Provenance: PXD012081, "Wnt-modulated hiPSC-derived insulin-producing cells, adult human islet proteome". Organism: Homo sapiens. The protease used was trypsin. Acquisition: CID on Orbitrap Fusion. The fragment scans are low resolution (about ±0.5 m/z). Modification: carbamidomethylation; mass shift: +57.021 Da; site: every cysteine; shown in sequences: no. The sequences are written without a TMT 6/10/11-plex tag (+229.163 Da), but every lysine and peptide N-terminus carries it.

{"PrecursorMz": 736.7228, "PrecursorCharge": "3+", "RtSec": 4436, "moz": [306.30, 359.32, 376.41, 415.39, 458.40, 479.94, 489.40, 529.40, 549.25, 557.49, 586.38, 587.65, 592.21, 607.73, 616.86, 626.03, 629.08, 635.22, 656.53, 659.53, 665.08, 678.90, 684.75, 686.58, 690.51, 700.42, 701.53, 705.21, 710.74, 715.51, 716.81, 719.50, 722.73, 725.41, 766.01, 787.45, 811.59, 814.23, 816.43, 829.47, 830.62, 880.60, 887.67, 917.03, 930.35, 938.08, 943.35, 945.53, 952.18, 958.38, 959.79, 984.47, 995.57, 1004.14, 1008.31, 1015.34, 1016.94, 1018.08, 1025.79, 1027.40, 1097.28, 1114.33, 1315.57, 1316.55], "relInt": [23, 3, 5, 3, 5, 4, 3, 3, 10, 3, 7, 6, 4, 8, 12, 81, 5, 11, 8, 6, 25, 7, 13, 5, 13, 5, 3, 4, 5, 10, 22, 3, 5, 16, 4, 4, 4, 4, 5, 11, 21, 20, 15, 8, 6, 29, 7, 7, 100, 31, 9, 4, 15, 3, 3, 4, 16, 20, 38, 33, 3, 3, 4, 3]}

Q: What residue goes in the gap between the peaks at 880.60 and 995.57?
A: Observed difference: 114.97. Matching residue: aspartate (D). Residue mass: 115.03.

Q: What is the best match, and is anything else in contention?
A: KIEEVRDAMENEMR
Confidence: very strong

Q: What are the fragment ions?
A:
b12 2+ 952.18
y10 2+ 626.03
b4 958.38
b7 2+ 665.08
y2 306.30
b10 2+ 830.62
y7 880.60
b11 2+ 887.67
y8 995.57
y11 2+ 690.51
y10-H2O 2+ 616.86
b12 3+ 635.22
b3 829.47
y4 549.25
b6 2+ 607.73
b1 587.65
b4 2+ 479.94
b9 2+ 766.01
b5 2+ 529.40
b3 2+ 415.39